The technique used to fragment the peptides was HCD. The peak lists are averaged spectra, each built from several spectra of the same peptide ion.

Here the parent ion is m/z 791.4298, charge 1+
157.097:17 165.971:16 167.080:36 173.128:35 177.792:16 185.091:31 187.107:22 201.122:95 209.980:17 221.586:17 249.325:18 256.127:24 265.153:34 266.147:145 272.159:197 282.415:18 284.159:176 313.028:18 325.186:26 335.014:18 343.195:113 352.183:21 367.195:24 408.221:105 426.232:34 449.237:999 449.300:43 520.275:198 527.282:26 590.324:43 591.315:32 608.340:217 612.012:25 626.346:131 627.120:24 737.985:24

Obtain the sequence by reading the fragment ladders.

Neutral mass 790.423 Da (precursor m/z 791.4298, 1+).

y ladder as read from the C-terminus, with water plus a proton (19.018) as the base:
y2 265.153: +246.135 = a gap that could be F + V
y3 352.183: +87.030 = S
y4 449.237: +97.054 = P
y5 520.275: +71.038 = A
y6 591.315: +71.040 = A
Final y -> MH+: 200.11 = a gap that could be L/I + S, or T + V

Beginning at a proton (1.007), read the b ions from the N-terminus:
b2 201.122: +200.115 = a gap that could be L/I + S, or T + V
b3 272.159: +71.037 = A
b4 343.195: +71.036 = A
b6 527.282: +184.087 = a gap that could be P + S
b7 626.346: +99.064 = V
End of the b ladder to MH+ - H2O: 147.07 = F

So far the sequence reads <gap 200.115>AAPSVF, with masses in place of the unread parts.

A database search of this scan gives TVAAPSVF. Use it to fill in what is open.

- TV: calculated 200.116, observed 200.115
Calculated mass 790.423 Da; observed 790.423 Da.

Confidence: 99%
Fragment ions:
| m/z | ion |
|---|---|
| 157.097 | internal PS-CO |
| 167.080 | internal PS-H2O |
| 173.128 | a2 |
| 185.091 | internal PS |
| 187.107 | internal SV |
| 201.122 | b2 |
| 256.127 | internal APS |
| 265.153 | y2 |
| 266.147 | internal PSV-H2O |
| 272.159 | b3 |
| 284.159 | internal PSV |
| 325.186 | b4-H2O |
| 343.195 | b4 |
| 352.183 | y3 |
| 449.237 | y4 |
| 520.275 | y5 |
| 527.282 | b6 |
| 591.315 | y6 |
| 608.340 | b7-H2O |
| 626.346 | b7 |